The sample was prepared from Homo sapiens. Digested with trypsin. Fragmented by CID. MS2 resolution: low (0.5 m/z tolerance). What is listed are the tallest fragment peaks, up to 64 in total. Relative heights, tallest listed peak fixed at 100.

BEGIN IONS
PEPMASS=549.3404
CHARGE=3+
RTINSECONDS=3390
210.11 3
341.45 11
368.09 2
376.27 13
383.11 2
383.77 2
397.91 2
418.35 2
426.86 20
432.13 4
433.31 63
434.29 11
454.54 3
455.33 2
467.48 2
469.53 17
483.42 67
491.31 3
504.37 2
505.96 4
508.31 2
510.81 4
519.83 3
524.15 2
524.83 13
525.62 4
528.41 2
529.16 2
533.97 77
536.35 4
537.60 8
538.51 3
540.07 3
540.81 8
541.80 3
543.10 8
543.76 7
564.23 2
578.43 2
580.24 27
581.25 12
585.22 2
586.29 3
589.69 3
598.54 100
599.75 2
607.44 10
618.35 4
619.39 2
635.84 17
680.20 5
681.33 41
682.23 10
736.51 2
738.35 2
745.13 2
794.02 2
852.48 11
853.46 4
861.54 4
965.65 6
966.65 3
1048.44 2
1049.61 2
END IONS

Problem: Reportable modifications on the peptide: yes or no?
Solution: Yes, the peptide is modified: a TMT 6/10/11-plex tag on the N-terminus and a TMT 6/10/11-plex tag on K11.

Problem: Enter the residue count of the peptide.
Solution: Number of residues: 11.

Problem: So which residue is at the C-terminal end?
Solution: Lysine [K].

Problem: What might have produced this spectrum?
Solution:
1) [+229.1629]-PAIVQNITFGK[+229.1629] | firm, 99%

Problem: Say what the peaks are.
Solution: {"341.45": "y4^2+", "376.27": "y1", "397.91": "y5^2+", "426.86": "b6^2+", "433.31": "y2", "434.29": "y2 13C", "483.42": "b7^2+ or a3", "524.83": "b8-H2O^2+", "533.97": "b8^2+", "580.24": "y3", "581.25": "y3 13C", "598.54": "b9-H2O^2+", "607.44": "b9^2+", "635.84": "b10^2+", "681.33": "y4", "682.23": "y4 13C", "738.35": "b5", "852.48": "b6", "853.46": "b6 13C", "965.65": "b7", "966.65": "b7 13C"}